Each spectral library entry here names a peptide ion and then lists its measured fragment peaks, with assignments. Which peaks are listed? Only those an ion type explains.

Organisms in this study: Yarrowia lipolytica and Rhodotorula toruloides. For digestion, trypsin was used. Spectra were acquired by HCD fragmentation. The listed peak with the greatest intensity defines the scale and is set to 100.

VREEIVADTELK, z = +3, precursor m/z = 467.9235
129.102[3] y1-H2O
130.085[2] y1-NH3
143.117[2] internal VA-CO
147.112[4] y1
171.112[3] internal VA
187.071[3] internal AD
199.071[2] internal DT-H2O
217.081[1] internal DT
231.097[3] internal TE
239.150[2] b2-NH3
242.185[1] y2-H2O
256.176[2] b2
257.633[3] b4++
260.196[12] y2
270.108[1] internal ADT-H2O
288.118[2] internal ADT
314.176[1] b5++
328.113[2] internal DTE-H2O
329.673[2] y6-H2O++
338.677[1] y6++
344.179[2] internal TEL
346.124[3] internal DTE
371.227[2] y3-H2O
385.219[3] b3
388.213[3] y7++
389.240[2] y3
417.160[6] internal ADTE
486.265[6] a4
490.286[16] y4
514.261[63] b4
587.301[3] y5-H2O
599.349[11] a5
605.313[31] y5
609.332[2] b5-H2O
627.344[100] b5
658.337[5] y6-H2O
676.349[79] y6
726.412[20] b6
775.416[18] y7
797.455[1] b7
P(correct): 0.99

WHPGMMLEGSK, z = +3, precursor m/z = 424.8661
110.071[17] imm. H
129.102[24] y1-H2O
130.086[18] y1-NH3
147.113[32] y1
155.081[6] internal PG
159.091[7] imm. W
216.134[9] y2-H2O
234.145[26] y2
267.150[9] y5++
273.156[7] y3-H2O
291.167[75] y3
324.146[92] b2
370.652[7] b6++
402.199[61] y4-H2O
417.164[8] internal PGMM
420.210[89] y4
478.221[20] b4
533.294[100] y5
609.264[73] b5
664.335[43] y6
740.303[72] b6
853.391[15] b7
P(correct): 0.99

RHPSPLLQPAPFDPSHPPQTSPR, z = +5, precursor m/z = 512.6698
110.071[6] imm. H
120.080[6] imm. F
141.102[3] internal PA-CO
169.097[2] internal PA
175.118[3] y1
242.149[3] internal LQ
279.149[2] b5-H2O++
294.167[5] b2
310.516[12] b8+++
344.698[24] b6++
360.156[10] internal PFD
391.712[9] y7++
401.240[35] b7++
452.283[3] internal PLLQ
460.242[12] y8++
465.269[83] b8++
478.252[5] b4
488.240[16] y13+++
552.283[36] y10++
609.798[13] y11++
681.298[12] internal PFDPSH
683.331[10] y12++
685.366[6] y6
688.388[25] b6
731.856[100] y13++
773.475[2] a7
782.414[50] y7
801.470[15] b7
919.470[3] y8
929.526[5] b8
1006.506[3] y9
1103.554[10] y10
1218.583[3] y11
P(correct): 0.99

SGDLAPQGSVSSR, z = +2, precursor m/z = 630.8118
145.060[2] b2
157.133[1] internal LA-CO
175.118[4] y1
185.128[2] internal LA
226.117[3] internal PQ
229.119[2] internal DL
242.075[1] b3-H2O
260.086[21] b3
286.137[2] internal GDL
345.177[3] a4
349.186[3] y3
357.177[2] internal GDLA
373.171[6] b4
400.700[3] y8-NH3++
409.211[21] y8++
416.213[5] a5
426.199[7] b5-H2O
444.207[10] b5
444.730[3] y9++
592.304[7] y6
720.362[5] y7
799.401[2] y8-H2O
800.386[3] y8-NH3
817.415[100] y8
888.452[17] y9
1001.538[2] y10
P(correct): 0.99